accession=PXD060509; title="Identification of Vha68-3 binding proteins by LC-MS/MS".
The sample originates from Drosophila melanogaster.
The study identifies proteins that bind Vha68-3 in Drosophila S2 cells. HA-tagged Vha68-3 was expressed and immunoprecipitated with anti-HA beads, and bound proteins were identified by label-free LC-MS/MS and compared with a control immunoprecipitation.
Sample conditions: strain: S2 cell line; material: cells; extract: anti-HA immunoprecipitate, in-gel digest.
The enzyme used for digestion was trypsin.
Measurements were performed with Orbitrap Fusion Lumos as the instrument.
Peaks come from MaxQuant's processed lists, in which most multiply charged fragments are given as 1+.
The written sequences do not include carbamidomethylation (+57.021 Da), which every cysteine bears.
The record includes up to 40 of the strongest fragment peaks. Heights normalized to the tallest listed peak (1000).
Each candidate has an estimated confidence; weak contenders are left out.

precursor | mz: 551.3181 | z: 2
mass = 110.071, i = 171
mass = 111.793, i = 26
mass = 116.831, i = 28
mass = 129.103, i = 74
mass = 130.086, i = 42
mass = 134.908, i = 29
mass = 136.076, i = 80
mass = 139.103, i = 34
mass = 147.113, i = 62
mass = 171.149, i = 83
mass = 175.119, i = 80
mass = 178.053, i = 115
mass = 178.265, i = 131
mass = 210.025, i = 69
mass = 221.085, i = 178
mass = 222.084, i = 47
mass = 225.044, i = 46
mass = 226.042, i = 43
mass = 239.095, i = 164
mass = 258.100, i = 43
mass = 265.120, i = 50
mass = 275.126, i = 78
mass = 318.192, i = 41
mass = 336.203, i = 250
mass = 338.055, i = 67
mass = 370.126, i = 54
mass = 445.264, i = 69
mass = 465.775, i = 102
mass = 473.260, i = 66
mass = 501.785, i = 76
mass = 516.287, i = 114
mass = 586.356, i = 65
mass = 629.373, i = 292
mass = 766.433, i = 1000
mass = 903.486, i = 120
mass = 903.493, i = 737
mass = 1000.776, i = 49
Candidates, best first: {"VVHHIQVNR": "99%"}
Molecular formula: C48H80N18O12
Precursor error: +1.2 ppm
Bonds covered: 6 of 8
From protein: Large ribosomal subunit protein uL22 (RpL17, Q9W3W8)
Protein positions: 113-121
Protein's organism: Drosophila melanogaster
Measured neutral mass: 1100.622 Da
Peptide ends: one end was not made by the enzyme
Order not fixed by the main ion series: Q6-N8
Labelled peaks:
mass = 110.071, i = 171, assignment = H immonium
mass = 111.793, i = 26, assignment = ?
mass = 116.831, i = 28, assignment = ?
mass = 129.103, i = 74, assignment = ?
mass = 130.086, i = 42, assignment = ?
mass = 134.908, i = 29, assignment = ?
mass = 136.076, i = 80, assignment = ?
mass = 139.103, i = 34, assignment = ?
mass = 147.113, i = 62, assignment = ?
mass = 171.149, i = 83, assignment = a2
mass = 175.119, i = 80, assignment = y1
mass = 178.053, i = 115, assignment = ?
mass = 178.265, i = 131, assignment = ?
mass = 210.025, i = 69, assignment = ?
mass = 221.085, i = 178, assignment = ?
mass = 222.084, i = 47, assignment = ?
mass = 225.044, i = 46, assignment = ?
mass = 226.042, i = 43, assignment = ?
mass = 239.095, i = 164, assignment = ?
mass = 258.100, i = 43, assignment = ?
mass = 265.120, i = 50, assignment = ?
mass = 275.126, i = 78, assignment = int(HH)
mass = 318.192, i = 41, assignment = b3-18
mass = 336.203, i = 250, assignment = b3
mass = 338.055, i = 67, assignment = ?
mass = 370.126, i = 54, assignment = ?
mass = 445.264, i = 69, assignment = a4
mass = 465.775, i = 102, assignment = ?
mass = 473.260, i = 66, assignment = b4
mass = 501.785, i = 76, assignment = y8(2+)
mass = 516.287, i = 114, assignment = y4
mass = 586.356, i = 65, assignment = b5
mass = 629.373, i = 292, assignment = y5
mass = 766.433, i = 1000, assignment = y6
mass = 903.486, i = 120, assignment = ?
mass = 903.493, i = 737, assignment = y7
mass = 1000.776, i = 49, assignment = ?